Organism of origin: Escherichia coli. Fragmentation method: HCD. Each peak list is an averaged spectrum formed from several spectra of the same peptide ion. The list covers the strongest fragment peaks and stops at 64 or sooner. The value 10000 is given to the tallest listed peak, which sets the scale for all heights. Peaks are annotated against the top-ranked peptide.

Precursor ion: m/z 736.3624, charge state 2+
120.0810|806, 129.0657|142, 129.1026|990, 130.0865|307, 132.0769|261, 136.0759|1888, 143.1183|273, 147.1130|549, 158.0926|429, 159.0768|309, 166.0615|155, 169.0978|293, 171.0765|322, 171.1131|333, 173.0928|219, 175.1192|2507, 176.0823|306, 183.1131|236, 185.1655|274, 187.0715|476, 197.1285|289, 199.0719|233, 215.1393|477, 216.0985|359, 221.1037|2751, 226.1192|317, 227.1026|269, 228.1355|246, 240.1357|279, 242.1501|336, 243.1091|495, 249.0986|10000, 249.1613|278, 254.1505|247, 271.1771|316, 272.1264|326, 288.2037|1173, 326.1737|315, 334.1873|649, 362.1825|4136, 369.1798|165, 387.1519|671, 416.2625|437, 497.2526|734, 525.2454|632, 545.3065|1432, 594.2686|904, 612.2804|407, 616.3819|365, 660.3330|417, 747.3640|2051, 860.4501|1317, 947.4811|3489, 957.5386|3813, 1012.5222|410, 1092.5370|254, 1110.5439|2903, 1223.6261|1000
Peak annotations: 136.0759 imm(Y); 158.0926 y1-NH3; 175.1192 y1; 221.1037 a2; 242.1501 int QL; 249.0986 b2; 271.1771 y2-NH3; 288.2037 y2; 334.1873 a3; 362.1825 b3; 416.2625 y3; 497.2526 a4; 525.2454 b4; 545.3065 y4; 594.2686 b5-H2O; 612.2804 b5; 660.3330 y5; 747.3640 y6; 860.4501 y7; 947.4811 y8; 1092.5370 y9-H2O; 1110.5439 y9; 1223.6261 y10
Proposed sequence: Q[Gln->pyro-Glu]HLYSISDEQLR (confidence 99%)
Modifications: cyclisation to pyroglutamate on Q1 | Elemental formula: C64H98N18O22 | Theoretical neutral mass: 1470.7103 Da | Explained intensity: 72% | Bonds covered: 10 of 11 | Order not fixed by the main ion series: Q1-H2